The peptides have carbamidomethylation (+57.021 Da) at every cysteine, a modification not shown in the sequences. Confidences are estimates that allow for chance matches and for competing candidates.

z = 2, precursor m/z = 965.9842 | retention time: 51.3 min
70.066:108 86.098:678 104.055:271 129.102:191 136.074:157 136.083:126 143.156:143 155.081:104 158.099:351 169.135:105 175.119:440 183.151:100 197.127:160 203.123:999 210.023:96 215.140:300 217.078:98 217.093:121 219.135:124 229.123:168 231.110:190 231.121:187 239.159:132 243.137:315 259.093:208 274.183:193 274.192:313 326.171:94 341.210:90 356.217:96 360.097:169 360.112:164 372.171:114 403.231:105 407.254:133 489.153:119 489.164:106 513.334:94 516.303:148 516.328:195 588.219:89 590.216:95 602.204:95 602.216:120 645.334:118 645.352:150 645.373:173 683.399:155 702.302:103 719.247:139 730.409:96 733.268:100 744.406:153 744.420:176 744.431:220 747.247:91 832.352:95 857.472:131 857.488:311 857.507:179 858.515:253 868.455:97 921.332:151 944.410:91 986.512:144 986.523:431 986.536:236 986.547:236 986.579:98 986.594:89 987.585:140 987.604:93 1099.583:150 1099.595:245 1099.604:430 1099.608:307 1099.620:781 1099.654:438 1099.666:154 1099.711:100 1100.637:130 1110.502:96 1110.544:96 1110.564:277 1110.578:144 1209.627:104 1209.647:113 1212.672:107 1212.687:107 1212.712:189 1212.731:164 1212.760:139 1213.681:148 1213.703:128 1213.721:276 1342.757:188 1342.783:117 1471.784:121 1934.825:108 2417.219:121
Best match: MVDDEEILELVELEVR
Confidence: high, 99%
Mods: none
Molecular formula: C83H139N19O31S
Calculated monoisotopic mass: 1929.9605 Da
Explained intensity: 27%
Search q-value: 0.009
Observed mass: 1929.954 Da
Order taken from the database: M1-E5
Fragment ions: L/I immonium at 86.10, M immonium at 104.06, y1+ at 175.12, a2+ at 203.12, y2+ at 274.18, int. EIL at 356.22, y3+ at 403.23, y4+ at 516.30, b5+ at 590.22, y5+ at 645.35, b6+ at 719.25, y6+ at 744.42, b7+ at 832.35, y7+ at 857.51, y8+ at 986.55, y9+ at 1099.62, y10+ at 1212.71

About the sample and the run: The sample comes from Streptomyces globisporus. Conditions of this sample: material: mycelium; setting: rhizosphere isolate of wild medicinal plants; medium: ISP-4 broth; time: 3 days growth; extract: intracellular proteins, tryptic digest. The digest was prepared with trypsin. Acquired on TripleTOF 5600.